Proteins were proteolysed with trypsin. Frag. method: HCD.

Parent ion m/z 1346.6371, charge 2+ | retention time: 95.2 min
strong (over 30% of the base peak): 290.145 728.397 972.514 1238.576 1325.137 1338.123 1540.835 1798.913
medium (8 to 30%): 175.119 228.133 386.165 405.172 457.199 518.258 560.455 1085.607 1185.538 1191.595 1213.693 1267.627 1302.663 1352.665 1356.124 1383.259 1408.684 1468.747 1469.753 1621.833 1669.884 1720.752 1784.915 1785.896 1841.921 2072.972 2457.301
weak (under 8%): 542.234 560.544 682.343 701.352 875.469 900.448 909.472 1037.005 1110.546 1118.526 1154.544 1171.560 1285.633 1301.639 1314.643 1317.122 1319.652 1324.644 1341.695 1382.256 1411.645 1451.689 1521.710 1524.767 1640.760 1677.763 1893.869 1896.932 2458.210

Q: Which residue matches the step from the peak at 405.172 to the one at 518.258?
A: Peak-to-peak difference 113.086; matches leucine or isoleucine (L/I), residue mass 113.084.

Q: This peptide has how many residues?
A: Its length is 22 residues.

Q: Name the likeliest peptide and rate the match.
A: (+43.01)-DINAYNC(+57.02)EEPTEKLPFPIIDDR, 99%

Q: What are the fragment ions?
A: {"y8": 972.514, "parent-NH3(2+)": 1338.123, "y13": 1540.835, "y15": 1798.913, "y6": 728.397, "y2": 290.145, "y1": 175.119, "y9": 1085.607, "b4": 457.199, "b14": 1720.752, "y10": 1213.693, "y21(2+)": 1267.627, "y14": 1669.884, "y3": 405.172, "internal IN": 228.133, "y4": 518.258, "y17": 2072.972, "b3": 386.165, "y18(2+)": 1118.526, "y7": 875.469, "y17(2+)": 1037.005}